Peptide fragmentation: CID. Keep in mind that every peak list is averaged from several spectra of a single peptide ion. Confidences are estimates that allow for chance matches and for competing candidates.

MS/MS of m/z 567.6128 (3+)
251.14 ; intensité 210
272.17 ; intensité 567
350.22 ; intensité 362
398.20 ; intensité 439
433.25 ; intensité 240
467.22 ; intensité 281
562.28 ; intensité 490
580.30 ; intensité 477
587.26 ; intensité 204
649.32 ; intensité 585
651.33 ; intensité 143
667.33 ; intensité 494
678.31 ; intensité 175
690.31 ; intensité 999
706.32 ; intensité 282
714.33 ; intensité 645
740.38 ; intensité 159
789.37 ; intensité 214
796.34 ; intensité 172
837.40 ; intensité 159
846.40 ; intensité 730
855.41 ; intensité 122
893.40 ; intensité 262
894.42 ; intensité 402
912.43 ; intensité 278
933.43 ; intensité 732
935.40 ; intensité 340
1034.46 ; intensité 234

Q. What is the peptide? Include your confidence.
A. HLVTESTSGVEYHGGK (0.99)

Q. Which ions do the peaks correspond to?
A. 398.20 y4, 690.31 y6 +EY, 789.37 y7 +V, 846.40 y8 +G, 933.43 y9 +S, 467.22 y9++, 1034.46 y10 +T, 251.14 b2 +HL, 350.22 b3 +V, 580.30 b5 +TE, 667.33 b6 +S, 855.41 b8 +TS, 912.43 b9 +G, 433.25 b4-H2O, 562.28 b5-H2O, 649.32 b6-H2O, 837.40 b8-H2O, 894.42 b9-H2O

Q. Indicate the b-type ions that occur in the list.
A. b2, b3, b5, b6, b8 and b9.

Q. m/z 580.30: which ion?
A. For m/z 580.30, the assignment is b5: the first 5 residues (HLVTE), charge 1+.

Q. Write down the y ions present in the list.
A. y4, y6, y7, y8, y9 and y10.

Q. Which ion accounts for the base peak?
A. m/z 690.31 is assigned as y6, that is, the last 6 residues (EYHGGK), charge 1+.